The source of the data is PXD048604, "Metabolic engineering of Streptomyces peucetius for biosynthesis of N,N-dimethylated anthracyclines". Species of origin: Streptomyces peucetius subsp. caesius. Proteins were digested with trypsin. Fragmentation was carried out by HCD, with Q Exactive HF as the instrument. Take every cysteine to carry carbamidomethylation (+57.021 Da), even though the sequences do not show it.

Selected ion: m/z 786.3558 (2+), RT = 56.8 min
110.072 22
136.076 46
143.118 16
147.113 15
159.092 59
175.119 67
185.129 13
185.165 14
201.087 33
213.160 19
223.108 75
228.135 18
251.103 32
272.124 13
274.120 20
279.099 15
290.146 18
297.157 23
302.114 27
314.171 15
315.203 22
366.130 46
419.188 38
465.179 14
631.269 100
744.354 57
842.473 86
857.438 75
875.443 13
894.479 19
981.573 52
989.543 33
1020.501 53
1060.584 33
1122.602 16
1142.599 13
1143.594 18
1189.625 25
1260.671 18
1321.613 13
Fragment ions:
ion	m/z
y1	175.119
y2	290.146
y3	419.188
y5	631.269
y6	744.354
y7	857.438
y8	1020.501
y10	1321.613
b2	251.103
b3	366.130
a2	223.108
int DW-CO	274.120
int YD	279.099
int DW	302.114
int YDW	465.179
imm. Y	136.076
imm. W	159.092
Ranking:
- SYDWYLLPDEDR - 99%
Formula: C72H98N16O24 | Theoretical neutral mass: 1570.6940 Da | Precursor mass error: +1.9 ppm | Matched intensity: 58% | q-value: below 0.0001 | Measured neutral mass: 1570.697 Da